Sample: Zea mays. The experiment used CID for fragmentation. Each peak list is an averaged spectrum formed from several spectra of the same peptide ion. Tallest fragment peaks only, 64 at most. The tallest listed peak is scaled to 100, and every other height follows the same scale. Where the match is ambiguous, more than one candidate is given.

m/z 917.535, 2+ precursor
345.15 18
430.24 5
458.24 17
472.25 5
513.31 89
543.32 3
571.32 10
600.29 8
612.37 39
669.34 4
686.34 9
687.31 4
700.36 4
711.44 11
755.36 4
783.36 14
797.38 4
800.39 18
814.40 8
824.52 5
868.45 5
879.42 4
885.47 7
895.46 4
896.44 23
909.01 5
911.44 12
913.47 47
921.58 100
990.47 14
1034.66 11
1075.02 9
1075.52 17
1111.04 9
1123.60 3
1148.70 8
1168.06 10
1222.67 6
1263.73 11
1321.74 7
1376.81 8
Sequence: VNMILDNLPLVVPIQR
Estimated confidence: 99%
Runners-up: none
Matched intensity: 81%
Order not fixed by the main ion series: V1-M3, P13-R16
Peak annotations:
345.15 18 b3
430.24 5 a4
458.24 17 b4
472.25 5 int(NMIL)
513.31 89 y4
543.32 3 a5
571.32 10 b5
600.29 8 unknown
612.37 39 y5
669.34 4 unknown
686.34 9 b6
687.31 4 unknown
700.36 4 unknown
711.44 11 y6
755.36 4 unknown
783.36 14 b7-NH3
797.38 4 unknown
800.39 18 b7
814.40 8 unknown
824.52 5 y7
868.45 5 unknown
879.42 4 unknown
885.47 7 a8
895.46 4 b8-H2O
896.44 23 b8-NH3
909.01 5 parent-NH3++
911.44 12 unknown
913.47 47 b8
921.58 100 y8
990.47 14 unknown
1034.66 11 y9
1075.02 9 unknown
1075.52 17 unknown
1111.04 9 unknown
1123.60 3 b10
1148.70 8 y10
1168.06 10 unknown
1222.67 6 b11
1263.73 11 y11
1321.74 7 b12
1376.81 8 y12